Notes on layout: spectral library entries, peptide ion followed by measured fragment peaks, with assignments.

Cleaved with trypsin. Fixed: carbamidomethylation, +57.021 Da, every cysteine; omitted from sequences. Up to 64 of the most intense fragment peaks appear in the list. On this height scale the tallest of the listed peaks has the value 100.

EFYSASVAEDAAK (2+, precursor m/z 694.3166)
231.105	6
249.118	30 a2
277.113	21 b2
310.202	9
345.162	6
347.153	5
398.171	5 int. FYS
404.211	17 y4
409.164	10
411.255	5
412.251	6
417.166	9
422.167	30 b3-H2O
431.195	5
440.176	17 b3
465.728	11 y10-H2O 2+
483.184	6
491.186	46
494.294	7
509.198	31 b4-H2O
533.247	25 y5
547.765	6 y11-NH3 2+
556.238	8
556.760	15
559.272	8
560.291	10
562.219	12
573.246	8
580.235	20 b5-H2O
586.305	10
594.818	32
598.246	8 b5
604.285	93 y6
611.332	14
626.271	5
635.286	7
649.252	9
667.262	12 b6-H2O
676.307	8
676.812	9
677.282	8
677.336	24
679.339	5
685.790	5
685.848	9
686.351	18
687.318	7
703.355	45 y7
739.323	5
778.381	35
790.389	98 y8
861.429	58 y9
874.448	5
891.466	23
930.455	6 y10-H2O
948.458	68 y10
949.488	15
1019.468	6
1087.582	100
1111.529	24 y11
1386.717	22
1387.646	24
1387.740	16
1388.584	30
P(correct): 0.99

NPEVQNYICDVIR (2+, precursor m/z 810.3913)
245.109	2
249.153	1
307.089	1
324.110	2 b3-NH3
326.166	1 int. PEV
339.160	1
341.140	8 b3
387.265	2 y3
405.156	1
412.218	2 a4
413.214	1
422.199	1 b4-H2O
423.181	4 b4-NH3
440.205	6 b4
454.219	1
502.294	3 y4
568.268	8 b5
621.304	1
637.277	1
654.310	1
662.326	10 y5
665.278	1 b6-NH3
682.300	1
682.316	3 b6
687.831	1
705.348	2
712.034	1
744.862	1 y12-NH3 2+
764.330	2
775.414	13 y6
793.375	1
793.858	2
799.259	1
817.375	1
846.378	1
938.468	4 y7
958.450	2 b8
1052.519	6 y8
1053.480	1
1060.525	1
1180.567	7 y9
1181.598	2
1505.738	11 y12
1581.770	2
1601.761	12
1619.776	100 p
P(correct): 0.99

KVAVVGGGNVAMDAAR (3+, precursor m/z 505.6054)
117.399	7
228.162	6
229.085	4
246.147	6
292.166	5
302.115	5
308.081	16
311.007	4
314.936	3
318.105	3 int. AMD
319.674	3
357.186	3
368.190	3
377.725	5
385.174	9
389.523	3
398.273	21 b4
399.110	6
415.178	4
418.256	5
418.745	6
419.177	6
431.751	4
432.215	35 y4
439.184	4
469.309	4
472.273	4
484.249	5
496.673	4
497.338	9 b5
500.266	4
509.340	4
534.364	3
551.903	4
555.361	4
556.321	4
556.852	4
563.251	85 y5
564.274	7
565.711	3
566.744	4
592.267	3
611.382	5 b7
629.315	3
634.290	100 y6
634.306	22
639.372	3
668.403	38 b8
684.856	3 y15-H2O 2+
689.323	6
693.382	4
734.341	3
734.360	7
748.411	4
753.423	5
777.202	58
782.445	80 b9
783.469	4
809.392	4
839.361	5
853.537	3
881.507	14 b10
885.181	4
1272.676	8
P(correct): 0.99

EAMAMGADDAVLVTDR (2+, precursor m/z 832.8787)
203.083	11 int. AM
239.093	15
254.109	7
258.168	17
287.124	12
290.138	13
314.113	39 b3-H2O
315.102	14
332.121	47 b3
345.133	13
357.152	33
375.165	13 a4
385.143	18
391.188	66 y3
403.158	61 b4
445.147	10
458.202	16
462.179	10
490.258	42 y4
498.208	9
506.204	10 a5
510.278	12
515.228	11
517.194	7
531.216	44
534.196	37 b5
543.198	11
557.275	9 y11-H2O 2+
571.816	13
577.208	8
603.338	75 y5
605.245	9
605.348	18
608.248	10
632.301	9
642.312	13
643.861	8
648.252	7
662.263	10 b7
667.315	13 y13 2+
683.251	8
702.417	12 y6
703.401	9
734.852	9
761.673	14
773.446	23 y7
777.402	9
815.381	12
836.147	10
864.342	8
888.477	16 y8
892.312	10 b9
963.367	9 b10
1003.506	40 y9
1062.414	11 b11
1075.561	8
1131.564	56 y11
1262.625	14 y12
1263.603	22
1274.550	7 b13
1275.598	8
1464.676	80 y14
1664.745	100 p
1666.819	86
P(correct): 0.99